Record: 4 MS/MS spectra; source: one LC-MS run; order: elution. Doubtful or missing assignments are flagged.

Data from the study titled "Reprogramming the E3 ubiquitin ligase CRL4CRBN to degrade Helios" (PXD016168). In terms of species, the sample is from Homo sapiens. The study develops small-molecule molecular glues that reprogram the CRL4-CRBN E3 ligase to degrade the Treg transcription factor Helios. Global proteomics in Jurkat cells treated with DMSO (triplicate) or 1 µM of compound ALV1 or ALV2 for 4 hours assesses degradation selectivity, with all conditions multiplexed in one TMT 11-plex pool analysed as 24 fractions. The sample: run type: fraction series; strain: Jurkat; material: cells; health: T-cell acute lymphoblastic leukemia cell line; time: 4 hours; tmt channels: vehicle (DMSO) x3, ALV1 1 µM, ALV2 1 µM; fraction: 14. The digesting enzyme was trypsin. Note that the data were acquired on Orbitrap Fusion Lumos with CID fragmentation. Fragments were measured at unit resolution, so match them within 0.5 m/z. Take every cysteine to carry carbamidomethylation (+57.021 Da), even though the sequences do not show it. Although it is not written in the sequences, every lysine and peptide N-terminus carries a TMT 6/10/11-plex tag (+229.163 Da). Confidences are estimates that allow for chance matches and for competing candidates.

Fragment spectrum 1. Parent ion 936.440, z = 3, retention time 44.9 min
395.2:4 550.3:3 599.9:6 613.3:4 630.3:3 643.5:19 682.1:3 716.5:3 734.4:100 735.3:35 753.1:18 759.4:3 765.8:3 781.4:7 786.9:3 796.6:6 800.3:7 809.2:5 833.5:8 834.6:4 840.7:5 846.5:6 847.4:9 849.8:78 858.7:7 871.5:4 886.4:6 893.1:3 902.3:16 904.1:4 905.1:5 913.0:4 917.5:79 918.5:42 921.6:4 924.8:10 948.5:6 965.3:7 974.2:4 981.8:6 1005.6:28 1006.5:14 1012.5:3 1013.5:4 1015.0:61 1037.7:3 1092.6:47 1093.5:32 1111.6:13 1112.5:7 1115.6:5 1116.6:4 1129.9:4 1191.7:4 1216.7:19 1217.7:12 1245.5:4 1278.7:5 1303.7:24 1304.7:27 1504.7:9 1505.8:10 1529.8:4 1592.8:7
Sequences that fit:
1. SPSEESAPTTSPESVSGS[Formyl]VPSSGSSGR - 90%
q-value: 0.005
Taxon: Homo sapiens
Stretches of unproven order: S1-E4, P8-T9, P12-E13, P20-S21, S22-R27
What each peak is: 550.3 y6, 734.4 y8, 833.5 y9, 948.5 y10, 1005.6 y11, 1092.6 y12, 1191.7 y13, 1278.7 y14, 1504.7 y16, 753.1 y16^2, 796.6 y17^2, 847.4 y18^2, 981.8 y21^2, 630.3 b4, 759.4 b5, 846.5 b6, 917.5 b7, 1115.6 b9, 1216.7 b10, 1303.7 b11, 1529.8 b13, 858.7 b15^2, 902.3 b16^2, 1037.7 b19^2, 716.5 y8-H2O, 849.8 b15-H2O^2, 893.1 b16-H2O^2, 921.6 b17-H2O^2, 735.3 y8 isotope, 834.6 y9 isotope, 918.5 b7 isotope, 1006.5 y11 isotope, 1093.5 y12 isotope, 1116.6 b9 isotope, 1217.7 b10 isotope

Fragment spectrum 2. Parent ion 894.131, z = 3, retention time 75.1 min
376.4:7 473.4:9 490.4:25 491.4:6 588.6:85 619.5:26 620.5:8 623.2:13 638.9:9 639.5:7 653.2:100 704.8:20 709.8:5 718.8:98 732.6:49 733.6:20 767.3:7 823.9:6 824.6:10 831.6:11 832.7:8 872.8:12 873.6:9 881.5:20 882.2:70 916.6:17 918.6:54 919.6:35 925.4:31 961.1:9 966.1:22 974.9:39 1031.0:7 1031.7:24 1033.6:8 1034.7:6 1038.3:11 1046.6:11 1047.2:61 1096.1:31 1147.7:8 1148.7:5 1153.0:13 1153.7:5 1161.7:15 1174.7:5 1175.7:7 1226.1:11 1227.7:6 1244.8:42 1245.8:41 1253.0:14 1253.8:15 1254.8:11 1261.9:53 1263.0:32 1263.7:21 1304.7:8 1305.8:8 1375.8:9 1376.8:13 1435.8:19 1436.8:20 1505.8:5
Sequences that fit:
1. ENDKTEEMPN[Deamidated]DSVLENK - 45%
2. EN[Deamidated]DKTEEMPNDSVLENK - 40%
3. ENDKTEEMPNDSVLENK picked at isotope +1 - 5%
Taxon: Homo sapiens
What each peak is, assuming the first: 376.4 y1, 490.4 y2, 619.5 y3, 732.6 y4, 831.6 y5, 918.6 y6, 1033.6 y7, 1376.8 y10, 1505.8 y11, 1047.2 y14^2, 1161.7 y16^2, 1046.6 b5, 1175.7 b6, 588.6 b6^2, 1304.7 b7, 653.2 b7^2, 1435.8 b8, 718.8 b8^2, 767.3 b9^2, 824.6 b10^2, 882.2 b11^2, 925.4 b12^2, 974.9 b13^2, 1031.7 b14^2, 1096.1 b15^2, 1227.7 y9-H2O, 1038.3 y14-H2O^2, 916.6 b12-H2O^2, 966.1 b13-H2O^2, 1147.7 a6, 491.4 y2 isotope, 620.5 y3 isotope, 733.6 y4 isotope, 919.6 y6 isotope, 1034.7 y7 isotope, 1305.8 b7 isotope, 1436.8 b8 isotope

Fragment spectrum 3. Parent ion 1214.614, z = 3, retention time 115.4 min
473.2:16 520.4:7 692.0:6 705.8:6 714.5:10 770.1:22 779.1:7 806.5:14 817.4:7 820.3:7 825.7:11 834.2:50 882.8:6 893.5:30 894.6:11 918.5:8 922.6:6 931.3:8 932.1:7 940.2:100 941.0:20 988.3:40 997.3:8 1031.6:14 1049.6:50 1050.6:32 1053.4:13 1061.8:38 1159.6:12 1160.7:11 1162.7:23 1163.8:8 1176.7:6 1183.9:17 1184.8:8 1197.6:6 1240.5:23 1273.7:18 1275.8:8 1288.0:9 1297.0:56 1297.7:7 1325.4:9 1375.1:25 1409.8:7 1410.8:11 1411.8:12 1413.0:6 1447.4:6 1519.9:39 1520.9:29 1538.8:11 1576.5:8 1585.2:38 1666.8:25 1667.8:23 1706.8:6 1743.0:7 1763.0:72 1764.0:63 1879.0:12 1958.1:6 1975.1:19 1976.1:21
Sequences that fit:
1. AGDSEQTLQNHQQPN[Deamidated]GGEPFLIGVSGGTASGK picked at isotope +1 - 90%
Taxon: Homo sapiens
Stretches of unproven order: A1-D3, S4-Q6, L8-Q9, P14-N15, P19-F20, G26-A29, S30-K32
What each peak is: 520.4 y3, 806.5 y7, 893.5 y8, 1049.6 y10, 1162.7 y11, 1275.8 y12, 1519.9 y14, 1763.0 y17, 1975.1 y19, 988.3 y19^2, 1413.0 y26^2, 1585.2 y29^2, 473.2 b3, 817.4 b6, 918.5 b7, 1159.6 b9, 1273.7 b10, 1410.8 b11, 705.8 b11^2, 1538.8 b12, 770.1 b12^2, 1666.8 b13, 834.2 b13^2, 1879.0 b15, 997.3 b17^2, 1061.8 b18^2, 1183.9 b20^2, 1240.5 b21^2, 1297.0 b22^2, 1325.4 b23^2, 1375.1 b24^2, 1958.1 y19-NH3, 1031.6 b8 or y10-H2O, 1288.0 b22-H2O^2 or b22-NH3^2, 894.6 y8 isotope, 1050.6 y10 isotope, 1160.7 b9 isotope, 1163.8 y11 isotope, 1411.8 b11 isotope, 1520.9 y14 isotope, 1667.8 b13 isotope, 1976.1 y19 isotope

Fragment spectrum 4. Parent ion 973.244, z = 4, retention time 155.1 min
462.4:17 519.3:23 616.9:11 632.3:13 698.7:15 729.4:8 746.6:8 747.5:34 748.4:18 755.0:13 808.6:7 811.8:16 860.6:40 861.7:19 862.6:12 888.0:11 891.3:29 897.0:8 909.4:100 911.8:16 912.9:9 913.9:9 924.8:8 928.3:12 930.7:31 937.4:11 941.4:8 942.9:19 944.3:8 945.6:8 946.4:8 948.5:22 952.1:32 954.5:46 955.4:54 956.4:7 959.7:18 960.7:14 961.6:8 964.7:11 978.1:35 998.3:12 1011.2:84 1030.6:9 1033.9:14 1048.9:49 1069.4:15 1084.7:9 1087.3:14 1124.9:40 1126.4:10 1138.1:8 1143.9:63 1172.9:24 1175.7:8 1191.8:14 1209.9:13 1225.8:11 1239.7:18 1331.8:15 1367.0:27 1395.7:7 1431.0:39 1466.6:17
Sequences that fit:
1. VVTTSANSAN[Deamidated]GYILTSQGAAGGSHDAAGAAVLDLGSEAR - 65%
2. VVTTSAN[Deamidated]SANGYILTSQGAAGGSHDAAGAAVLDLGSEAR - 10%
What each peak is, assuming the first: 462.4 y4, 519.3 y5, 632.3 y6, 747.5 y7, 860.6 y8, 959.7 y9, 1030.6 y10, 948.5 y21^2, 1191.8 y26^2, 944.3 y30^3, 1175.7 b10, 1033.9 b19^2, 1069.4 b20^2, 1367.0 b27^2, 1431.0 b29^2, 1466.6 b30^2, 1084.7 y24^2 or y11-NH3, 1126.4 b22^2 or y25-H2O^2, 748.4 y7 isotope, 861.7 y8 isotope, 960.7 y9 isotope